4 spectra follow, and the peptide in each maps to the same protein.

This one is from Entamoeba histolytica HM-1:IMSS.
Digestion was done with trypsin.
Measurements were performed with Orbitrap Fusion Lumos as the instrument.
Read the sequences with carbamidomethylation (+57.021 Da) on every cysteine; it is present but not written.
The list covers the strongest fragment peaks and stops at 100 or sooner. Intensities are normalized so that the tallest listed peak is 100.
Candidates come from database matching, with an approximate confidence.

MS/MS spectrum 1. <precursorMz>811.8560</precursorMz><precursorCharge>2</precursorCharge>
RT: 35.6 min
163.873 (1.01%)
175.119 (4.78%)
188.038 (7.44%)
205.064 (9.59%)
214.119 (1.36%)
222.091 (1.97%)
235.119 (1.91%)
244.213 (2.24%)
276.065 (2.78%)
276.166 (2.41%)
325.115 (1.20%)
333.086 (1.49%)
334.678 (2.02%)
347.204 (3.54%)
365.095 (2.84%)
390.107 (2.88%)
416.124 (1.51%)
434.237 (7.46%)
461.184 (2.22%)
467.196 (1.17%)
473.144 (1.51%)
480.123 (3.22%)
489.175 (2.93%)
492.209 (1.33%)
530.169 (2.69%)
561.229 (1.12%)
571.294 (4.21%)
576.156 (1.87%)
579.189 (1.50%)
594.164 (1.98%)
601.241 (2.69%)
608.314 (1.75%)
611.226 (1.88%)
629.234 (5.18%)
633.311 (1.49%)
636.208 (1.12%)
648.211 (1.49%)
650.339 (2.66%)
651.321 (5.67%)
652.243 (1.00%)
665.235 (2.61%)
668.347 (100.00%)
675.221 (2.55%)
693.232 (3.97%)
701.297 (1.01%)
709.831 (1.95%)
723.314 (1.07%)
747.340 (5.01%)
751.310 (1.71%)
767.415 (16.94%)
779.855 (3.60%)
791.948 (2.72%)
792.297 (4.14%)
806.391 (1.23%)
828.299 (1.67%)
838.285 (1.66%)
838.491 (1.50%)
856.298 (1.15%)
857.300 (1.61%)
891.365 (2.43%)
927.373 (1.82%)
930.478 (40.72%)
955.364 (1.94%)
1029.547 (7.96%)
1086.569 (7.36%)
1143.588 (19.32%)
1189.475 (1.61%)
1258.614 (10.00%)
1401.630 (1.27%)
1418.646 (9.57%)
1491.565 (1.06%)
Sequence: GM[Oxidation]CDGGVYVPHSATR, 99%
Interpreted peaks: 175.119 (y1), 205.064 (b2), 214.119 (internal GGV), 235.119 (internal PH), 276.065 (internal CD), 276.166 (y2), 333.086 (internal CDG), 347.204 (y3), 365.095 (b3), 390.107 (internal CDGG), 416.124 (b4-CH4SO), 434.237 (y4), 473.144 (b5-CH4SO), 480.123 (b4), 530.169 (b6-CH4SO), 571.294 (y5), 576.156 (b6-H2O), 594.164 (b6), 629.234 (b7-CH4SO), 650.339 (y6-H2O), 651.321 (y6-NH3), 665.235 (a7), 668.347 (y6), 675.221 (b7-H2O), 693.232 (b7), 709.831 (y13^2), 767.415 (y7), 779.855 (precursor-CH4SO^2), 792.297 (b8-CH4SO), 828.299 (a8), 838.285 (b8-H2O), 856.298 (b8), 891.365 (b9-CH4SO), 927.373 (a9), 930.478 (y8), 955.364 (b9), 1029.547 (y9), 1086.569 (y10), 1143.588 (y11), 1189.475 (b11), 1258.614 (y12), 1401.630 (y13-NH3), 1418.646 (y13)

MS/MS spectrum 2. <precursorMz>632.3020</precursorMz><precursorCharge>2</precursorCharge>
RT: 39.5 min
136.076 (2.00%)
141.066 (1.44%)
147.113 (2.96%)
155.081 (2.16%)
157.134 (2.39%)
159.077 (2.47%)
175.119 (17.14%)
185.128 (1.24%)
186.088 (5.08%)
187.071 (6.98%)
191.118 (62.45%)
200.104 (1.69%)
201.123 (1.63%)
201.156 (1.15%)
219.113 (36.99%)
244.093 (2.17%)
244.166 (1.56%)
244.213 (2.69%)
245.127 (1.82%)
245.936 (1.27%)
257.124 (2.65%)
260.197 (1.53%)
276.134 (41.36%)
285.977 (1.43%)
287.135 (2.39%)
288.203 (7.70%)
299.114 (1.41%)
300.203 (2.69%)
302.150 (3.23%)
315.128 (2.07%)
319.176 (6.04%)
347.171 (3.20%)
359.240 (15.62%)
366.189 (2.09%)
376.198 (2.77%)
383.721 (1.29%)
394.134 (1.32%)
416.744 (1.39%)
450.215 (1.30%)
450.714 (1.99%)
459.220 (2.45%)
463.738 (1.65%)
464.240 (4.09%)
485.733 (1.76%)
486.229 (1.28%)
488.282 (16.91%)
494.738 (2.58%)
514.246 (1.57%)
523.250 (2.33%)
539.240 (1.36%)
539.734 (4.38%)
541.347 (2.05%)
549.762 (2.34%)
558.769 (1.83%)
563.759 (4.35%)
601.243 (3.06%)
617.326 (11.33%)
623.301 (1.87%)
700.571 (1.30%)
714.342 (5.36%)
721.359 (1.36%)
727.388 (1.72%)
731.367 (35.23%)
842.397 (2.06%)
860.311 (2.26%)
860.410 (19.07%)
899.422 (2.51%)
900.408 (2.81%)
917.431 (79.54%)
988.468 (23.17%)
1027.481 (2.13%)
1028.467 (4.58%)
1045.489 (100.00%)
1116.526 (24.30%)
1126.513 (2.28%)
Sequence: FAGAGENEEALR, 99%
Interpreted peaks: 157.134 (internal AL-CO), 159.077 (internal GE-CO), 175.119 (y1), 185.128 (internal AL), 186.088 (internal GAG), 187.071 (internal GE), 191.118 (a2), 200.104 (internal AGA), 219.113 (b2), 244.093 (internal EN), 257.124 (internal AGAG), 276.134 (b3), 288.203 (y2), 315.128 (internal GAGE), 319.176 (a4), 347.171 (b4), 359.240 (y3), 366.189 (y6^2), 450.215 (y8-H2O^2), 459.220 (y8^2), 485.733 (y9-H2O^2), 486.229 (y9-NH3^2), 488.282 (y4), 494.738 (y9^2), 514.246 (y10-H2O^2), 523.250 (y10^2), 549.762 (y11-H2O^2), 558.769 (y11^2), 617.326 (y5), 623.301 (precursor-H2O^2), 714.342 (y6-NH3), 731.367 (y6), 842.397 (y7-H2O), 860.410 (y7), 899.422 (y8-H2O), 900.408 (y8-NH3), 917.431 (y8), 988.468 (y9), 1027.481 (y10-H2O), 1028.467 (y10-NH3), 1045.489 (y10), 1116.526 (y11)

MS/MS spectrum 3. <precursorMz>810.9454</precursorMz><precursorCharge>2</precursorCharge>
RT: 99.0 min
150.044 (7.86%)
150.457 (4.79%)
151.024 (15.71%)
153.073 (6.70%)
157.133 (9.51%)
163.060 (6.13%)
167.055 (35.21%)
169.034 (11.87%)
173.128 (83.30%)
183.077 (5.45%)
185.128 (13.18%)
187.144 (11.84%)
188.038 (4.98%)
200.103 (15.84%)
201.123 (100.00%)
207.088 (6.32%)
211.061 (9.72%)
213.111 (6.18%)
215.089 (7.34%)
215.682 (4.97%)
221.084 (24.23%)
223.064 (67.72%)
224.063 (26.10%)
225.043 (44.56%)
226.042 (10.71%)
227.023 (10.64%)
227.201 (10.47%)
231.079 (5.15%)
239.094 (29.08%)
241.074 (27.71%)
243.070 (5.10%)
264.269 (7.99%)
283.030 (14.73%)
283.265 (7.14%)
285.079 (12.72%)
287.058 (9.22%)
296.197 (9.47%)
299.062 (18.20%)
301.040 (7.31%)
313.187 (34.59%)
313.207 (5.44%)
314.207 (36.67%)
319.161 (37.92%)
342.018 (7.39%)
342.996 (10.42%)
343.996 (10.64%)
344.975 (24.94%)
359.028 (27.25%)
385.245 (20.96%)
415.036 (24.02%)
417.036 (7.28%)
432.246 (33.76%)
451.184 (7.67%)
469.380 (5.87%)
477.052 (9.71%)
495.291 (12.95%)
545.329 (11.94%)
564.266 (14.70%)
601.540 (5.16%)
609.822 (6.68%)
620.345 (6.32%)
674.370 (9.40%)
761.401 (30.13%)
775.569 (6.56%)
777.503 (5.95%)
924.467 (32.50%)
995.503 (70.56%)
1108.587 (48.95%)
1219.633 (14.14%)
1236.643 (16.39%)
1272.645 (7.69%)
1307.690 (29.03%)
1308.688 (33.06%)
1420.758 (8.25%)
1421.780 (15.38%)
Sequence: TVIAQIAYSEIIGDK, 99%
Interpreted peaks: 157.133 (internal IA-CO), 173.128 (a2), 185.128 (internal IA), 200.103 (internal AQ), 201.123 (b2), 296.197 (b3-H2O), 313.187 (internal IAQ), 314.207 (b3), 319.161 (y3), 385.245 (b4), 432.246 (y4), 451.184 (internal AYSE), 495.291 (b5-H2O), 545.329 (y5), 609.822 (y11-H2O^2), 674.370 (y6), 761.401 (y7), 924.467 (y8), 995.503 (y9), 1108.587 (y10), 1236.643 (y11), 1307.690 (y12), 1308.688 (y12 isotope), 1420.758 (y13)

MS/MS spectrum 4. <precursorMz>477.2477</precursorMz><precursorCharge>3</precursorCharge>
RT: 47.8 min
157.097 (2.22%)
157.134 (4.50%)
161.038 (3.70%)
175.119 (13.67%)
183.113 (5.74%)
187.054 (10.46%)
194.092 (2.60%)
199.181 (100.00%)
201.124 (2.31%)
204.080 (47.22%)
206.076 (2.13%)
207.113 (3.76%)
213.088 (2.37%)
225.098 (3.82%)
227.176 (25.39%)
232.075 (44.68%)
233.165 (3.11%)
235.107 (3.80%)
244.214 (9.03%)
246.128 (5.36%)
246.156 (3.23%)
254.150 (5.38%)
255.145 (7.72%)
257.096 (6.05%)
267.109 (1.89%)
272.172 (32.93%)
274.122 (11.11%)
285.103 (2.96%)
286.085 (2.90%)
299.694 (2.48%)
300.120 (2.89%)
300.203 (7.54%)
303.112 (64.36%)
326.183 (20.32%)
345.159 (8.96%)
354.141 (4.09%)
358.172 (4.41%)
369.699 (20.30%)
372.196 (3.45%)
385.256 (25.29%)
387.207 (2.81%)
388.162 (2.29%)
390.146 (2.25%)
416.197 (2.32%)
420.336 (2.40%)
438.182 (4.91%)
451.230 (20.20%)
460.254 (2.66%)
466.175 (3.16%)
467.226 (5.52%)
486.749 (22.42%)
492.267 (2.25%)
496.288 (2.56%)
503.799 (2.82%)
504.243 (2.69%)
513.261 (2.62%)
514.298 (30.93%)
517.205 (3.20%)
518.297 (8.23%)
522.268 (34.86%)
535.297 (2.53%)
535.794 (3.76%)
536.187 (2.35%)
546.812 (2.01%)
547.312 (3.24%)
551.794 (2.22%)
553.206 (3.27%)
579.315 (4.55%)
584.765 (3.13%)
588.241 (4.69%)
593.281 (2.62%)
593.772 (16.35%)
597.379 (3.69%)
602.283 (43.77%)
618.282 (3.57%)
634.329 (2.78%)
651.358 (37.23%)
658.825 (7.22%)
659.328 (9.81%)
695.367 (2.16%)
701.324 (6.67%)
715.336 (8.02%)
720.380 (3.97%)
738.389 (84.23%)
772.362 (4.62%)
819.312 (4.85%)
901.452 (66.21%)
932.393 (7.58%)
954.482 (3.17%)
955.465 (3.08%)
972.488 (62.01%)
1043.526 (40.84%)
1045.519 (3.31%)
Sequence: ILCAAYSHELPR, 99%
Interpreted peaks: 175.119 (y1), 199.181 (a2), 204.080 (internal CA-CO), 207.113 (internal AY-CO), 225.098 (internal SH), 227.176 (b2), 232.075 (internal CA), 235.107 (internal AY), 246.128 (internal LC-CO), 255.145 (y2-NH3), 267.109 (internal HE), 272.172 (y2), 274.122 (internal LC), 303.112 (internal CAA), 326.183 (y5^2), 345.159 (internal LCA), 354.141 (internal SHE), 369.699 (y6^2), 385.256 (y3), 387.207 (b3), 388.162 (internal YSH), 416.197 (internal LCAA), 451.230 (y7^2), 466.175 (internal CAAY), 467.226 (internal SHEL), 486.749 (y8^2), 496.288 (y4-H2O), 513.261 (y9-H2O^2), 514.298 (y4), 517.205 (internal YSHE), 522.268 (y9^2), 593.281 (y10-H2O^2), 593.772 (y10-NH3^2), 602.283 (y10^2), 634.329 (y5-NH3), 651.358 (y5), 658.825 (y11^2), 659.328 (y11^2 isotope), 720.380 (y6-H2O), 738.389 (y6), 901.452 (y7), 954.482 (y8-H2O), 955.465 (y8-NH3), 972.488 (y8), 1043.526 (y9)
Probable second peptide in the scan: KIEFPTPNEEAR (3+, m/z 477.58): 246.156 (y2), 504.243 (y4), 518.297 (b4), 618.282 (y5), 715.336 (y6)

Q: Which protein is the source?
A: 60S ribosomal protein L5, putative (EHI_006860, C4LU56).

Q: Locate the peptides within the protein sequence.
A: TVIAQIAYSEIIGDK (59-73), ILCAAYSHELPR (74-85), GMCDGGVYVPHSATR (166-180), FAGAGENEEALR (181-192).

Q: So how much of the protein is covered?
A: 54/286 residues (19%).